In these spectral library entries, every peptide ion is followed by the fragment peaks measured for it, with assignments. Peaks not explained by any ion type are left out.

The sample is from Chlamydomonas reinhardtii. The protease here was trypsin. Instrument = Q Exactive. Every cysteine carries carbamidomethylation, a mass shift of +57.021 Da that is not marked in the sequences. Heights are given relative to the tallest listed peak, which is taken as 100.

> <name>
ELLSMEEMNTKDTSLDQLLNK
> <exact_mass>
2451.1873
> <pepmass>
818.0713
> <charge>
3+
[338.206,8](b3-H2O)  [356.222,8](b3)  [425.244,7](b4-H2O)
[443.257,11](b4)  [487.316,3](y4)  [653.803,4](b11^2)
[703.332,3](b6)  [730.411,12](y6)  [745.401,7](y13^2)
[753.330,4](b13-NH3^2)  [805.353,5](b14^2)  [812.066,3](prec-H2O^3)
[843.485,6](y7)  [875.429,7](y15^2)  [930.518,3](y8)
[931.453,5](y16-NH3^2)  [1749.859,21](y15)  [1878.906,34](y16)
[2009.948,27](y17)  [2096.986,100](y18)  [2210.068,45](y19)
END
Match confidence: very strong, 99%

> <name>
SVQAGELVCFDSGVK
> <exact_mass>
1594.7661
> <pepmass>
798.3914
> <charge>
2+
[315.169,39](b3)  [505.260,28](y5)  [554.260,23](b6-H2O)
[568.274,19](y10-H2O^2)  [652.332,35](y6)  [685.353,28](b7)
[696.338,23](y13-H2O^2)  [784.423,19](b8)  [789.390,20](prec-H2O^2)
[812.362,100](y7)  [911.425,39](y8)  [1024.515,16](y9)
[1153.557,18](y10)  [1210.573,33](y11)  [1281.620,27](y12)
[1409.676,66](y13)
END
Match confidence: very strong, 99%